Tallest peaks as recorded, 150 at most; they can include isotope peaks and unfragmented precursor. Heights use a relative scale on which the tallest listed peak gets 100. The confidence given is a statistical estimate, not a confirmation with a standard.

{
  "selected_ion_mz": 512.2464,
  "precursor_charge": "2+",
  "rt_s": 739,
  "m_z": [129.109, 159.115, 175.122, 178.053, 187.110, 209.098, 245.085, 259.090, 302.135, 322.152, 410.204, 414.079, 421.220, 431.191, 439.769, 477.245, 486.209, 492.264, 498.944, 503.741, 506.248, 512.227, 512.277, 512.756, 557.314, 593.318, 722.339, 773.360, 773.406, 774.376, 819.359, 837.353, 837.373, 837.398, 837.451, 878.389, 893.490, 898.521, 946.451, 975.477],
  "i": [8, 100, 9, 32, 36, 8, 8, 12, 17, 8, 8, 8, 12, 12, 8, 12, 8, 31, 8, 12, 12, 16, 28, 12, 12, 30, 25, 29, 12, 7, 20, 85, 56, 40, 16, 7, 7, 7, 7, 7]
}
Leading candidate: SVDETAVM(+15.99)R 90%
Modifications: oxidation on M8
Chemical formula: C40H70N12O17S
Precursor error: +7.8 ppm
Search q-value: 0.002
Protein: ABC transporter, ATP-binding protein (T265_13344, A0A075A1W2)
Observed mass: 1022.478 Da
Fragment ions:
- a2, 159.115
- y1, 175.122
- b2, 187.110
- b3, 302.135
- y2, 322.152
- y7-H2O++, 410.204
- y3, 421.220
- b4, 431.191
- y4, 492.264
- p-NH3++, 503.741
- y5, 593.318
- y6, 722.339
- y7-H2O, 819.359
- y7, 837.373

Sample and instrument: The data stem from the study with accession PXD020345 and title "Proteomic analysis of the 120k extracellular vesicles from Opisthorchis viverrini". Sampled organism(s): Opisthorchis viverrini. Sample details: material: 120k extracellular vesicles from adult worm excretory/secretory products; medium: RPMI 1640 with 1% glucose; extract: intravesicular cargo proteins (sonication release); fraction: gel slice 2. The peptides come from proteins digested with trypsin. Tandem mass spectra were obtained on TripleTOF 6600.